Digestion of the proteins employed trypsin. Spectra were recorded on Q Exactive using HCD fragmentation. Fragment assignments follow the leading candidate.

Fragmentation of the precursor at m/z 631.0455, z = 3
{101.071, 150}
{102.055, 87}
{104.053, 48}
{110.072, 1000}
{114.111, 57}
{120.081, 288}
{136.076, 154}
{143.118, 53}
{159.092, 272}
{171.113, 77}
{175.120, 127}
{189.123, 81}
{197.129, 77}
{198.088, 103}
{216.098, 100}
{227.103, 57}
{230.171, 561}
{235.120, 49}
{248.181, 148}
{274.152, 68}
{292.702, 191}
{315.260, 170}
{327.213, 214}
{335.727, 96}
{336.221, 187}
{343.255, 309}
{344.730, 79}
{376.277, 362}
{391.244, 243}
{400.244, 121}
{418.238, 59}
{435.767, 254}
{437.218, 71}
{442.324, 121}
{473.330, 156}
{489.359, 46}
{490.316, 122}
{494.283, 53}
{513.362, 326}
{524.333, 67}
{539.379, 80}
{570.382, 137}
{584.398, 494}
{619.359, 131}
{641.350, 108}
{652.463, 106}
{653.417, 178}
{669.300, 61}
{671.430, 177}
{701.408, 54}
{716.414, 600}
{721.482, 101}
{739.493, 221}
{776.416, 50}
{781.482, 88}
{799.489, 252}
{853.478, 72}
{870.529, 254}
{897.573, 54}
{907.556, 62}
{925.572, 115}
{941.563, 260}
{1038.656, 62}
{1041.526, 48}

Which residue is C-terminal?
Lysine, written K.

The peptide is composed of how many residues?
The peptide is 12 residues long.

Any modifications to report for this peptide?
Yes, the peptide carries a TMT 6/10/11-plex tag on the N-terminus and a TMT 6/10/11-plex tag on K12.

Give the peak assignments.
376.277 -> y1+ +K[TMT6plex] | 490.316 -> y2+ +N | 619.359 -> y3+ +E | 716.414 -> y4+ +P | 853.478 -> y5+ +H | 343.255 -> b1+ +[TMT6plex]-I | 539.379 -> b3+ +PV | 652.463 -> b4+ +L | 739.493 -> b5+ +S | 925.572 -> b6+ +W | 1038.656 -> b7+ +I | 701.408 -> b10++ +HPE | 418.238 -> y5-H2O++ | 721.482 -> b5-H2O+ | 907.556 -> b6-H2O+ | 315.260 -> a1+ | 897.573 -> a6+ | 102.055 -> immonium E | 110.072 -> immonium H | 159.092 -> immonium W | 230.171 -> intact tag

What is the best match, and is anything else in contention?
[TMT6plex]-IPVLSWIHPENK[TMT6plex] - 98%

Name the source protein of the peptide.
Myotubularin (MTM1, Q13496), residues 225 to 236.

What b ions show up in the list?
b1, b3, b4, b5, b6, b7 and b10.